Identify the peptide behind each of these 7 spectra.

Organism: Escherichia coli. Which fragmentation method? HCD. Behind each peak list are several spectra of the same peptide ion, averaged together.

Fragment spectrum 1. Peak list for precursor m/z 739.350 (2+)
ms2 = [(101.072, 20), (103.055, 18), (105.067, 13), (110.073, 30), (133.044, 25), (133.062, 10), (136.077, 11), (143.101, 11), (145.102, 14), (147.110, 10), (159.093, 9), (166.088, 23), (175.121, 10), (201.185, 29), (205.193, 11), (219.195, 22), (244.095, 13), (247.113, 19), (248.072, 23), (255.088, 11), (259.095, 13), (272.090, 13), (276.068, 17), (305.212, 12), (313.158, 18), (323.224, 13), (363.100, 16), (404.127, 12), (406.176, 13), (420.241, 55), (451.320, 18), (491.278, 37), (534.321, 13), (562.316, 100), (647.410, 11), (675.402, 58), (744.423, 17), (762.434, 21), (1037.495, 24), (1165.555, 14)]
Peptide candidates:
1) [iTRAQ8plex]-DAALSC[Carbamidomethyl]DQFF: high
Mods: an iTRAQ 8-plex tag on the N-terminus and carbamidomethylation on C6
Species: Escherichia coli
Interpreted peaks: 562.32 b3+, 675.40 b4+, 420.24 b1+, 491.28 b2+, 133.04 Imm-C(cam), 1037.50 b7+, 166.09 y1+, 248.07 int SC[Carbamidomethyl], 762.43 b5+, 101.07 Imm-Q, 313.16 y2+, 276.07 int C[Carbamidomethyl]D, 744.42 b5-H2O+, 363.10 int SC[Carbamidomethyl]D, 1165.56 b8+, 534.32 a3+, 244.10 int DQ, 305.21 tag ion, 404.13 int C[Carbamidomethyl]DQ, 647.41 a4+

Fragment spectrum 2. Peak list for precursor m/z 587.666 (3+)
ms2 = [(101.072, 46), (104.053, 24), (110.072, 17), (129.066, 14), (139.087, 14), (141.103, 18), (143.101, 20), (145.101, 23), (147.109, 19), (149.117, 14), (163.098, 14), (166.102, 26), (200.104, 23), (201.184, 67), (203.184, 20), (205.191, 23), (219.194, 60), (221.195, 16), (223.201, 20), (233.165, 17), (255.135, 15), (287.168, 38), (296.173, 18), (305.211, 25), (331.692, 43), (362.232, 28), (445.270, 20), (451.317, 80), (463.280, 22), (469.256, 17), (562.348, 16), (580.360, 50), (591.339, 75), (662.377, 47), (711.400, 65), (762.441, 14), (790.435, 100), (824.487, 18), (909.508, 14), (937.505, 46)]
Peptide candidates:
1) [iTRAQ8plex]-GTQAQFIMEK[iTRAQ8plex]: high
Mods: an iTRAQ 8-plex tag on the N-terminus and an iTRAQ 8-plex tag on K10
Species: Escherichia coli
Interpreted peaks: 790.44 b5+, 451.32 y1+, 591.34 b3+, 711.40 y3+, 580.36 y2+, 662.38 b4+, 101.07 Imm-Q, 937.51 b6+, 362.23 b1+, 305.21 tag ion, 104.05 Imm-M, 200.10 int QA, 463.28 b2+, 445.27 b2-H2O+, 824.49 y4+, 562.35 y2-H2O+, 909.51 a6+, 762.44 a5+

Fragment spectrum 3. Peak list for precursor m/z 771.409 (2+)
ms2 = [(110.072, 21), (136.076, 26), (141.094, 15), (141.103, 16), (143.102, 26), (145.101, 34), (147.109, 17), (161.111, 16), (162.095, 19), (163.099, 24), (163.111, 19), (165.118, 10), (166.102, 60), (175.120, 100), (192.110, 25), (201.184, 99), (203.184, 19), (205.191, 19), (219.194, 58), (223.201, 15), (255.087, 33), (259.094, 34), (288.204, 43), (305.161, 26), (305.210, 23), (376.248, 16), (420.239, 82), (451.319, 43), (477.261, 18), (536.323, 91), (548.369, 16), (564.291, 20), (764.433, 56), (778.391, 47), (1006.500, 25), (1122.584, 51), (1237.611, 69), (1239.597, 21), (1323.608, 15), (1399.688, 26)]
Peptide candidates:
1) [iTRAQ8plex]-DGSVDIDTLFR: high
Mods: an iTRAQ 8-plex tag on the N-terminus
Species: Escherichia coli
Interpreted peaks: 175.12 y1+, 536.32 y4+, 420.24 b1+, 764.43 y6+, 1122.58 y10+, 778.39 b5+, 305.16 y2-NH3+, 1006.50 b7+, 305.21 tag ion, 564.29 b3+, 477.26 b2+

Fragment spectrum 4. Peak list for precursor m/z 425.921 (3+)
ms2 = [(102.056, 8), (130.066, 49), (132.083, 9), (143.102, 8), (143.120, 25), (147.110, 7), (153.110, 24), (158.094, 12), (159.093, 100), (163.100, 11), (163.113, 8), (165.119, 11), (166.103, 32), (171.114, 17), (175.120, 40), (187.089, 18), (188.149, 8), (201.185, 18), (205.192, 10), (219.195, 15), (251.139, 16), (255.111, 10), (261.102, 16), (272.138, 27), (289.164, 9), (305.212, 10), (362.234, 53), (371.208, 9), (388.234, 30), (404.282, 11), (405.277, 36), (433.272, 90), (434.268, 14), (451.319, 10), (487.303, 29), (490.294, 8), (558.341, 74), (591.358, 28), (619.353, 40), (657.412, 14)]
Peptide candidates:
1) [iTRAQ8plex]-GAWVAVVNR: high
Mods: an iTRAQ 8-plex tag on the N-terminus
Species: Escherichia coli
Interpreted peaks: 159.09 Imm-W, 433.27 b2+, 558.34 y5+, 362.23 b1+, 619.35 b3+, 175.12 y1+, 405.28 a2+, 388.23 y3+, 487.30 y4+, 591.36 a3+, 272.14 y2-NH3+, 143.12 int VA-CO, 171.11 int VA, 434.27 b2+ isotope, 657.41 y6+, 158.09 y1-NH3+, 305.21 tag ion, 371.21 y3-NH3+, 289.16 y2+

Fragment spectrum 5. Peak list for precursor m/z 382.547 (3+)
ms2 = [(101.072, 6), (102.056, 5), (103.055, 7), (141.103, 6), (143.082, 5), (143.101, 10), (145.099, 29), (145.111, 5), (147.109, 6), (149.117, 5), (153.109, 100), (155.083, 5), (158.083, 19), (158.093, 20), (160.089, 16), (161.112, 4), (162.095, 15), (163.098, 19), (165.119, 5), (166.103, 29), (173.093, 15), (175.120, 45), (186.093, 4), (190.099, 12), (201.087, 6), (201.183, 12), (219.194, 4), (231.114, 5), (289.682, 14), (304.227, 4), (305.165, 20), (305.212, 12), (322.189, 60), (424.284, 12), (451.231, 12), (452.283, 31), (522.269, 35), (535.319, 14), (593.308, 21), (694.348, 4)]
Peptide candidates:
1) [iTRAQ8plex]-FTAAEFR: high
Mods: an iTRAQ 8-plex tag on the N-terminus
Species: Escherichia coli
Interpreted peaks: 322.19 y2+, 175.12 y1+, 522.27 y4+, 452.28 b1+, 145.10 int TA-CO, 593.31 y5+, 305.17 y2-NH3+, 158.09 y1-NH3+, 173.09 int TA, 535.32 b2-H2O+, 451.23 y3+, 424.28 a1+, 305.21 tag ion, 201.09 int AE, 102.06 Imm-E, 143.08 int AA, 155.08 int TA-H2O

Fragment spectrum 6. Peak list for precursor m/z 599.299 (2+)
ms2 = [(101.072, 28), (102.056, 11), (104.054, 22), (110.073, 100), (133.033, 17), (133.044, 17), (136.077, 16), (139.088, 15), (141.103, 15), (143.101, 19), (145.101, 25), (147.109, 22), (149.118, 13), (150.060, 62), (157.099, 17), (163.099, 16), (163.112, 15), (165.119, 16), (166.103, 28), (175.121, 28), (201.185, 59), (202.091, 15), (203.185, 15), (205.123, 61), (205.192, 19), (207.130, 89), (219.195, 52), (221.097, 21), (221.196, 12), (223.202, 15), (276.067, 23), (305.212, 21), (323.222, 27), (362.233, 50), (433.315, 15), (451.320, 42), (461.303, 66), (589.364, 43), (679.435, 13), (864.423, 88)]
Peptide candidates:
1) [iTRAQ8plex]-GVQC[Carbamidomethyl]DLAM: high
Mods: an iTRAQ 8-plex tag on the N-terminus and carbamidomethylation on C4
Species: Escherichia coli
Interpreted peaks: 864.42 b5+, 461.30 b2+, 150.06 y1+, 362.23 b1+, 589.36 b3+, 101.07 Imm-Q, 104.05 Imm-M, 305.21 tag ion, 221.10 y2+, 133.04 Imm-C(cam), 433.32 a2+

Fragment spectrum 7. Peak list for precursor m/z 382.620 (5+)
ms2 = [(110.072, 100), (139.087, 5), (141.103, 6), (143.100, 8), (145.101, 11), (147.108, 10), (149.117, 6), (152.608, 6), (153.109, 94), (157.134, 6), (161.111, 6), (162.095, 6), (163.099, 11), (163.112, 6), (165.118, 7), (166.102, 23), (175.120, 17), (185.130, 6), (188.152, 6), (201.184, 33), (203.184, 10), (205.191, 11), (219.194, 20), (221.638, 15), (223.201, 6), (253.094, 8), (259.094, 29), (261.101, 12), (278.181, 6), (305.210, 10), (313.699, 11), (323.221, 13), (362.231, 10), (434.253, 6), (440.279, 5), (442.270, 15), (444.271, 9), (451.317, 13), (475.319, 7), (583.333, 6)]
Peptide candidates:
1) [iTRAQ8plex]-HIALVAHDHC[Carbamidomethyl]K[iTRAQ8plex]: fairly high
Mods: an iTRAQ 8-plex tag on the N-terminus, carbamidomethylation on C10 and an iTRAQ 8-plex tag on K11
Species: Escherichia coli
Interpreted peaks: 110.07 Imm-H, 221.64 b1++, 442.27 b1+, 451.32 y1+, 313.70 b3++, 305.21 tag ion, 278.18 b2++